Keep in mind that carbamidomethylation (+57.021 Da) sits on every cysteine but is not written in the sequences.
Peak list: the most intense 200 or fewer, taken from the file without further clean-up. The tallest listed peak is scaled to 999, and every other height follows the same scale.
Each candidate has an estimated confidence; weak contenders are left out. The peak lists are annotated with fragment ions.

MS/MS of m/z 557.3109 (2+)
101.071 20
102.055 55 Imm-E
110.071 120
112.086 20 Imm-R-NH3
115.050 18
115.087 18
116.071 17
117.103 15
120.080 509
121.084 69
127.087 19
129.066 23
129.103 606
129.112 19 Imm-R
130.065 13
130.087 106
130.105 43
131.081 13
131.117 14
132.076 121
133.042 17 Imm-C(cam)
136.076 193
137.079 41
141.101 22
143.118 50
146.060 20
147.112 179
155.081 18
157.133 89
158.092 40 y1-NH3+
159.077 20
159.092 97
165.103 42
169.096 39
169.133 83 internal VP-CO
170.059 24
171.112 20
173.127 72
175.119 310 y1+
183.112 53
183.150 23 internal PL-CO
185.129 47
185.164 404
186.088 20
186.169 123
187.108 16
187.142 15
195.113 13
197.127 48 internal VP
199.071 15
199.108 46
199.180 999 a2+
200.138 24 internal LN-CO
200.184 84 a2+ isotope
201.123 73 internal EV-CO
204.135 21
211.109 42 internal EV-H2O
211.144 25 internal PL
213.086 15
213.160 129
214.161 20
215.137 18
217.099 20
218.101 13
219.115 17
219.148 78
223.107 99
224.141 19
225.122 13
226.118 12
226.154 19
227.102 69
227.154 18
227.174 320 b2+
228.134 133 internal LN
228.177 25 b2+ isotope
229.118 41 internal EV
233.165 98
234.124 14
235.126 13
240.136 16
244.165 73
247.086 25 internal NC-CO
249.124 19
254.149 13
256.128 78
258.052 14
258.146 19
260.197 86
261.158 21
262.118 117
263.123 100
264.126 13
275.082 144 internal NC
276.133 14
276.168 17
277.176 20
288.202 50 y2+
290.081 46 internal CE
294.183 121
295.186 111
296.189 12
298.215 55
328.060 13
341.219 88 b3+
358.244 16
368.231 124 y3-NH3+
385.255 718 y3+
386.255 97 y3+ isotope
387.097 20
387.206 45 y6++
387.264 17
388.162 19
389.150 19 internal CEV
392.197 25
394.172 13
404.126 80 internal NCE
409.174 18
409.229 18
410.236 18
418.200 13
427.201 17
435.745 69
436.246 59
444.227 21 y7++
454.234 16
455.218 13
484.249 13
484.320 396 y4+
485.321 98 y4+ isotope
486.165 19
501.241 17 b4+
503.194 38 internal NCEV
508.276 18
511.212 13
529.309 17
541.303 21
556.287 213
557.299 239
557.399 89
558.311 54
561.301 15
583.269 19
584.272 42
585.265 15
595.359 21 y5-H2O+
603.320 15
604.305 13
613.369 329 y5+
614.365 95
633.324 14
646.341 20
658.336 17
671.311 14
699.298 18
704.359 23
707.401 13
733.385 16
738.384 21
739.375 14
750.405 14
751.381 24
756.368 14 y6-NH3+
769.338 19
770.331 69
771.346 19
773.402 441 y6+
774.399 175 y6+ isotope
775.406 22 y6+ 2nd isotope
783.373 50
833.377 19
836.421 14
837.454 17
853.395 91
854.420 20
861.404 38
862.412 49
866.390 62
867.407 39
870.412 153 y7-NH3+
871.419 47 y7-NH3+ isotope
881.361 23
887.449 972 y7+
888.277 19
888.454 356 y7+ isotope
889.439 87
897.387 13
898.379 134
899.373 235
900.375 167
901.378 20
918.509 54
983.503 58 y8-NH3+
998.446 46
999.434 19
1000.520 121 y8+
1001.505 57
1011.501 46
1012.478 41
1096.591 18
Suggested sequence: LLNCEVPLR
Chance of being right: 0.99
Mods: only the fixed ones; Molecular formula: C48H84N14O14S; Calculated monoisotopic mass: 1112.6012 Da; Explained intensity: 47%; Backbone bonds with an ion: 8 of 8; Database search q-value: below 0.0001; Observed mass: 1112.607 Da

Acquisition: The sample was taken from Arabidopsis thaliana. Conditions of this sample: strain: Col-0; material: seedling nuclei; time: 15-day-old seedlings; medium: MS medium with 1% sucrose; extract: nuclear protein extract. The enzyme used for digestion was trypsin. Instrument used: Q Exactive Plus.